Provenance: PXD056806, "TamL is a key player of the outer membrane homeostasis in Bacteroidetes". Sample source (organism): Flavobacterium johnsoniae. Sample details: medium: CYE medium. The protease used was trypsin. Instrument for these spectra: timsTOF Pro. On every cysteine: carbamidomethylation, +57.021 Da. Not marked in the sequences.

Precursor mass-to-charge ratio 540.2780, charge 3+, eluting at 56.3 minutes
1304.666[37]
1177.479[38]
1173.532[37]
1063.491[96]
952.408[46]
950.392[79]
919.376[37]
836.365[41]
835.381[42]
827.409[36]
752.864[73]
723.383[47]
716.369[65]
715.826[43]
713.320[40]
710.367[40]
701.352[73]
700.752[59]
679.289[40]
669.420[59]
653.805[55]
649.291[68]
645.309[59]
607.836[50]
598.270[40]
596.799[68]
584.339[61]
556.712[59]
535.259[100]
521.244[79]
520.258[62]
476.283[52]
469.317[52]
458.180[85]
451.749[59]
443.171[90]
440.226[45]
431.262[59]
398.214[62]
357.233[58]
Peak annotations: [(535.259, "y4"), (649.291, "y5"), (669.420, "b6"), (701.352, "y11-NH3++"), (835.381, "y6"), (950.392, "y7"), (1063.491, "y8")]
Leading candidate: SIINKIDWNCEVK
P(correct): 90%
Mods: only the fixed ones; Mass error: -3.9 ppm; Explained intensity: 23%; Cleavages seen: 5 of 12; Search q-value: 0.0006; Organism: Flavobacterium johnsoniae; Neutral mass: 1617.812 Da; Residues the ladder does not order: S1-K5, C10-K13